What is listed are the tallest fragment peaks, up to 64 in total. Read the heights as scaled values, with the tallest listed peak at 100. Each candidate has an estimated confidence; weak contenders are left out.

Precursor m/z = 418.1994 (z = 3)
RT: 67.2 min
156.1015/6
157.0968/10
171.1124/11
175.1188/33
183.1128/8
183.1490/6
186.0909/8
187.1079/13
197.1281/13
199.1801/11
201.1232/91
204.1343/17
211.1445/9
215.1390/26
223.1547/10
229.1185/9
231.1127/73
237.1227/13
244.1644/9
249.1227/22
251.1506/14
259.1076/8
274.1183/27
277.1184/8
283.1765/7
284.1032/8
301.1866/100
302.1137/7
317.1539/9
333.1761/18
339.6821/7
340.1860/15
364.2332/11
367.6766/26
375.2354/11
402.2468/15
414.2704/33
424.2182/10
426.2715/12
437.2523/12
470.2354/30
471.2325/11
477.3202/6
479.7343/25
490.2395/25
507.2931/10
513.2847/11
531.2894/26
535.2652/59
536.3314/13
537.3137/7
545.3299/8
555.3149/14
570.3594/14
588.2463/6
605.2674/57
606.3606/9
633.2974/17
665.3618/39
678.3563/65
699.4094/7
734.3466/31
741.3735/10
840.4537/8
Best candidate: EFELTYHGEK (very strong, 98%)
Error: -0.6 ppm
Intensity explained: 16%
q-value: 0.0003
From protein: Pyruvate carboxylase c-terminal domain (pycA, O67484)
Species: Aquifex aeolicus
Annotation:
249.1227	a2+
259.1076	b2-H2O+
277.1184	b2+
317.1539	y5++
333.1761	y3+
367.6766	y6++
424.2182	y7++
470.2354	y4+
479.7343	y8-H2O++
633.2974	y5+
734.3466	y6+

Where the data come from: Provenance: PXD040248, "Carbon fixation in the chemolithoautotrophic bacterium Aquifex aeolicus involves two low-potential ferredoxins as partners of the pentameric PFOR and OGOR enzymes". The sample analysed here came from Aquifex aeolicus. Recorded for this sample: strain: VF5; material: cells; medium: SME mineral medium with thiosulfate under H2/CO2; time: late exponential phase; extract: total protein extract (5% SDS), S-Trap digestion. The proteins underwent trypsin digestion. Data were collected with HCD fragmentation on Q Exactive.